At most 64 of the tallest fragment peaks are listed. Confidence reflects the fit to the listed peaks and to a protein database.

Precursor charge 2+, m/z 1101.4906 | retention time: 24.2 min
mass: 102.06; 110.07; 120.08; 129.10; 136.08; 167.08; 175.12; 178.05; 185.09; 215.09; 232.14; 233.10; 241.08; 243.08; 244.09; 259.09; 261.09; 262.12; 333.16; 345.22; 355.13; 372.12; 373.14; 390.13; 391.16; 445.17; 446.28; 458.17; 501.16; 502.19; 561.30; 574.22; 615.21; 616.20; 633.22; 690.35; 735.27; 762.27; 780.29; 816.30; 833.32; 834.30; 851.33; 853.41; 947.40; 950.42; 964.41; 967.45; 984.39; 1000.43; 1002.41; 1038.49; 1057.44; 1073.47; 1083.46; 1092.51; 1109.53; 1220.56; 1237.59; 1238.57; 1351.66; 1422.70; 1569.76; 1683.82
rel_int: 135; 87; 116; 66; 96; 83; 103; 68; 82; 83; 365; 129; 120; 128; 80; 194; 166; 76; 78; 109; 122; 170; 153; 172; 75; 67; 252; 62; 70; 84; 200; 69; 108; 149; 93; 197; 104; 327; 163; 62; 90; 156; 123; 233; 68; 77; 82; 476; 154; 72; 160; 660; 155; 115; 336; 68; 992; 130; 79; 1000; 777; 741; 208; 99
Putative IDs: {"EMEENFALEAANYEDTIGR": "very high"}
Molecular formula: C93H140N24O36S
Monoisotopic mass: 2200.9583 Da
Mass error: +3.8 ppm
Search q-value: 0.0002
Protein match: Vimentin (Vim, Q3TFD9)
Location: 346-364
Organism: Mus musculus
Ions assigned: a1 = 102.06 | Imm-F = 120.08 | Imm-Y = 136.08 | y1 = 175.12 | y2 = 232.14 | a2 = 233.10 | internal EE-H2O = 241.08 | b2-H2O = 243.08 | internal EN = 244.09 | internal EE = 259.09 | b2 = 261.09 | internal NF = 262.12 | internal NFA = 333.16 | y3 = 345.22 | internal EEN-H2O = 355.13 | b3-H2O = 372.12 | internal EEN = 373.14 | b3 = 390.13 | y4 = 446.28 | b4-H2O = 501.16 | y5 = 561.30 | b5-H2O = 615.21 | b5-NH3 = 616.20 | b5 = 633.22 | y6 = 690.35 | b6-H2O = 762.27 | b6 = 780.29 | b7-H2O = 833.32 | b7-NH3 = 834.30 | b7 = 851.33 | y7 = 853.41 | b8-NH3 = 947.40 | y8-NH3 = 950.42 | b8 = 964.41 | y8 = 967.45 | y9 = 1038.49 | y10 = 1109.53 | y11-H2O = 1220.56 | y11 = 1238.57 | y12 = 1351.66 | y13 = 1422.70 | y14 = 1569.76 | y15 = 1683.82

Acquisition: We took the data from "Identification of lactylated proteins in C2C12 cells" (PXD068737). Source species: Mus musculus. Conditions of this sample: strain: C2C12; material: cells; treatment: lactate; dose: 50 mM; extract: anti-lactyl-lysine immunoprecipitation. Digestion: trypsin. Instrument: Orbitrap Exploris 480, HCD.